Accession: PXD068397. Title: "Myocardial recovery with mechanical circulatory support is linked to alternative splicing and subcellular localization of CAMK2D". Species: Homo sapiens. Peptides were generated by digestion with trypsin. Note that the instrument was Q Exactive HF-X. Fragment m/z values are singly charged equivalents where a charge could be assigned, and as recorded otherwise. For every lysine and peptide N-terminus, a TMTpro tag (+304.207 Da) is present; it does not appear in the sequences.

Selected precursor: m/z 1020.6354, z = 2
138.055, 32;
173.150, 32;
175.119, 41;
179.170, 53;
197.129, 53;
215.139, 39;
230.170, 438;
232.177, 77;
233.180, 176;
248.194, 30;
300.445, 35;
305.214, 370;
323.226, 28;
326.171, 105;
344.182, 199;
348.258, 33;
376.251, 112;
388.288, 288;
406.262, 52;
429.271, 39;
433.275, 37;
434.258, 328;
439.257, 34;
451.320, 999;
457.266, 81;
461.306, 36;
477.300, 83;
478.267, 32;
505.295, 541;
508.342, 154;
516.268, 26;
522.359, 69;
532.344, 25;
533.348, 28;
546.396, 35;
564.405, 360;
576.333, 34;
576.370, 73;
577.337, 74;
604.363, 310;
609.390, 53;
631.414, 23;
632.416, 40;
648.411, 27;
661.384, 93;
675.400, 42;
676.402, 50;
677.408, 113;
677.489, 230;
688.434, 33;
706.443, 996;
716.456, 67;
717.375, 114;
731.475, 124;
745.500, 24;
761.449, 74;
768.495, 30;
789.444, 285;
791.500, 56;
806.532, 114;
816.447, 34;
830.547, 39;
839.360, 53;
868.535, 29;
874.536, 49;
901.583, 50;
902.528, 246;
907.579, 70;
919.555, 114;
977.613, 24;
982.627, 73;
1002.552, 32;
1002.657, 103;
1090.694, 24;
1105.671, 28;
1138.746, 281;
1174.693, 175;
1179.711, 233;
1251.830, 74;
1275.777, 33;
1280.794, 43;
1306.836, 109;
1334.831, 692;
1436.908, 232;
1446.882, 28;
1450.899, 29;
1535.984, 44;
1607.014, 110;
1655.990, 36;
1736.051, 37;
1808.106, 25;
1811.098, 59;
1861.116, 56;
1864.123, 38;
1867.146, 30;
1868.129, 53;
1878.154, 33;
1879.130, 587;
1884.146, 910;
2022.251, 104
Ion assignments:
305.214 → cleaved tag
406.262 → a1
434.258 → b1
451.320 → y1
477.300 → a2
505.295 → b2
508.342 → y2
546.396 → int LK
576.370 → a3
604.363 → b3
609.390 → y3
631.414 → int KPT
661.384 → b4
688.434 → y4-H2O
706.443 → y4
731.475 → int GQLK
761.449 → a5
768.495 → y9²⁺
789.444 → b5
874.536 → a6
902.528 → b6
1138.746 → y5
1251.830 → y6
1306.836 → a7
1334.831 → b7
1436.908 → y8
1535.984 → y9
1607.014 → y10
Sequence: EAVGQLKPTGK - 99%
Bonds covered: 10 of 10
From protein: Nestin (NES, P48681)
Protein's organism: Homo sapiens